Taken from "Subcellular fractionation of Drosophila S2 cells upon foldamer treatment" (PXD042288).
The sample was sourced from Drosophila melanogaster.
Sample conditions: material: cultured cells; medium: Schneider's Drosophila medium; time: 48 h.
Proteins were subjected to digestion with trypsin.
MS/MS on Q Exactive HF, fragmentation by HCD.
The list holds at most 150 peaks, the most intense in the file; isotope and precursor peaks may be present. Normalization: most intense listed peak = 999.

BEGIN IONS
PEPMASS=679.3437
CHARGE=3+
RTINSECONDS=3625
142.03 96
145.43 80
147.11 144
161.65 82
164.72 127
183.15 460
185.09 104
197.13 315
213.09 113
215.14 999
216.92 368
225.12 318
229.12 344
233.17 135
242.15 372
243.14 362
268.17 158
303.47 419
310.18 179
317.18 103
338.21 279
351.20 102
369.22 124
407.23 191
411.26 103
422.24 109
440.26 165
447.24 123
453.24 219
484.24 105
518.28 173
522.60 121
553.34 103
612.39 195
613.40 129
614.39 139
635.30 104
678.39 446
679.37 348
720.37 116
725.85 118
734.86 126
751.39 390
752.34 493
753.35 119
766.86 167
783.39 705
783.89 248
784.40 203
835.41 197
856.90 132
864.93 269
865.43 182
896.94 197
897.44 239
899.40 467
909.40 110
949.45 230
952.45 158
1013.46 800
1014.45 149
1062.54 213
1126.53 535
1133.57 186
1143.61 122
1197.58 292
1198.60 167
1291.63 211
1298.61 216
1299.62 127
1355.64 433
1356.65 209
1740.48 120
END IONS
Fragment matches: 147.11 = y1+ +K | 310.18 = y2+ +Y | 447.24 = y3+ +H | 518.28 = y4+ +A | 752.34 = y6+ +SM[Oxidation] | 899.40 = y7+ +F | 1013.46 = y8+ +N | 1126.53 = y9+ +L | 1197.58 = y10+ +A | 1298.61 = y11+ +T | 1355.64 = y12+ +G | 734.86 = y13++ +L | 783.39 = y14++ +P | 897.44 = y16++ +LD | 243.14 = b2+ +EL | 835.41 = y7-CH4SO+ | 1062.54 = y9-CH4SO+ | 1133.57 = y10-CH4SO+ | 725.85 = y13-H2O++ | 751.39 = y14-CH4SO++ | 225.12 = b2-H2O+ | 338.21 = b3-H2O+ | 453.24 = b4-H2O+ | 215.14 = a2+ | 185.09 = int DP-CO | 213.09 = int DP | 229.12 = int LD | 268.17 = int PLG | 553.34 = int PLGTAL | 753.35 = y6+ isotope | 783.89 = y14++ isotope | 784.40 = y14++ 2nd isotope | 1299.62 = y11+ isotope | 1356.65 = y12+ isotope
Assignment: ELLDPLGTALNFSM[Oxidation]AHYK
How sure: 0.99
Also possible: none in contention
Formula: C92H142N22O28S
Calculated monoisotopic mass: 2035.0085 Da
Error: +0.4 ppm
Matched intensity: 58%
Bonds covered: 14 of 17
Protein match: RE73310p (CG30493;CG30496;l(2)08492, Q7JRC9)
Location: 527-544
Species: Drosophila melanogaster
Order not shown by the fragments: E1-L2, L3-D4, S13-M14